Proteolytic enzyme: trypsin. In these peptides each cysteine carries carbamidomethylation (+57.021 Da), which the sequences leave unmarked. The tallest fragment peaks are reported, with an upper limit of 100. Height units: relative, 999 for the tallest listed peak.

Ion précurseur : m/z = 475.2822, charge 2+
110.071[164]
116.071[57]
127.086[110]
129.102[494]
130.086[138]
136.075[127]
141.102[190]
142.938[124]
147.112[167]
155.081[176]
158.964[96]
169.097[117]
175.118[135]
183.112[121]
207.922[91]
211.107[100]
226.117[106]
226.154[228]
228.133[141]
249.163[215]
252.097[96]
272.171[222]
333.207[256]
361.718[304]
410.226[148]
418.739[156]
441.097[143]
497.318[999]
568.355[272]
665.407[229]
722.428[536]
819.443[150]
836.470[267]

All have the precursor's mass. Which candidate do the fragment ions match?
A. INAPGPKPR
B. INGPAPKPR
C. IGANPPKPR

Answer: B
Per candidate, the matched b and y ions number 9 for A, 12 for B and 6 for C.

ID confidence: 0.99
Marked peaks: 127.086: internal GP-28 | 141.102: internal PA-28 | 155.081: internal GP | 169.097: internal PA | 175.118: y(1) | 211.107: b(2)-17 | 226.117: internal GPA | 226.154: internal PK | 228.133: b(2) | 249.163: y(4)^2 | 272.171: y(2) | 333.207: y(6)^2 | 361.718: y(7)^2 | 410.226: y(8)-17^2 | 418.739: y(8)^2 | 497.318: y(4) | 568.355: y(5) | 665.407: y(6) | 722.428: y(7) | 819.443: y(8)-17 | 836.470: y(8)